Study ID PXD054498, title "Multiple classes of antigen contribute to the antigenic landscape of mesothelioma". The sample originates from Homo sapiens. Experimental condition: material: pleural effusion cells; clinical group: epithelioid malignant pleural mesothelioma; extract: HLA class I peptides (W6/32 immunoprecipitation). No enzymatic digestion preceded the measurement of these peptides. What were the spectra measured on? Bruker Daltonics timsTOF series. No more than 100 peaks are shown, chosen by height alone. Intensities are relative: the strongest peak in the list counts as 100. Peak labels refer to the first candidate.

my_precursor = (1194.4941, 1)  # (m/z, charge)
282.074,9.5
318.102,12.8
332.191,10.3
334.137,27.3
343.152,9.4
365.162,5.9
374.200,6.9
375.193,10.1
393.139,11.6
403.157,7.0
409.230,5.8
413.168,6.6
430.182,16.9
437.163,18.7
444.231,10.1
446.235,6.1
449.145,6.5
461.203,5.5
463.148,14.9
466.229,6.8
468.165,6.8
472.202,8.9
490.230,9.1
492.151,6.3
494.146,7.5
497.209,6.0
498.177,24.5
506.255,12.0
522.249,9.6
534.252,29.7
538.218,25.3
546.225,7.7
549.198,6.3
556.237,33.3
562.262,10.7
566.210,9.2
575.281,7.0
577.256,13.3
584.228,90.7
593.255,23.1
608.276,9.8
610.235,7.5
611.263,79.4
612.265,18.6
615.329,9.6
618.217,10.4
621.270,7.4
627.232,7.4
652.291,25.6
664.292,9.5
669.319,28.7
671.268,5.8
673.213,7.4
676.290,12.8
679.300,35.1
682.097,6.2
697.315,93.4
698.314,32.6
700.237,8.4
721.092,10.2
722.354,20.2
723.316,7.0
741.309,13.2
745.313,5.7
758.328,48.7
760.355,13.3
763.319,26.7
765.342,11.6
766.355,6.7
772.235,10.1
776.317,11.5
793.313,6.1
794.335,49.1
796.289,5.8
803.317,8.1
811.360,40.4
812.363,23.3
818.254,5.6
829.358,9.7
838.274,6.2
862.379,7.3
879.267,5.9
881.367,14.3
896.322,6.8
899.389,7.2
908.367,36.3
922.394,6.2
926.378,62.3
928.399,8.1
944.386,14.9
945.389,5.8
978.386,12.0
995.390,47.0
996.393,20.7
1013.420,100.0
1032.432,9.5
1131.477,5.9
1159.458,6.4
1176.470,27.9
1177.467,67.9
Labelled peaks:
y4: 498.177
y5 +L: 611.263
y6 +F: 758.328
y7 +A: 829.358
y8 +D: 944.386
b4: 437.163
b5 +F: 584.228
b6 +L: 697.315
b7 +N: 811.360
b8 +D: 926.378
b9 +S: 1013.420
y5-H2O: 593.255
y6-NH3: 741.309
b5-H2O: 566.210
b6-H2O: 679.300
b7-NH3: 794.335
b8-H2O: 908.367
b9-H2O: 995.390
a5: 556.237
a6: 669.319
precursor-H2O: 1176.470
precursor-NH3: 1177.467
int(AFL): 332.191
int(DAF): 334.137
int(LND): 343.152
int(FLN): 375.193
int(LNDS): 430.182
int(AFLN): 446.235
int(FLND): 490.230
y5 13C: 612.265
b6 13C: 698.314
b7 13C: 812.363
y8 13C: 945.389
b9-H2O 13C: 996.393
Rank 1: YSDAFLNDSY (0.99)
Modified residues: none
Precursor mass error: -0.7 ppm
Bonds covered: 8 of 9
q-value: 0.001
Residues whose order the peaks leave open: Y1-S2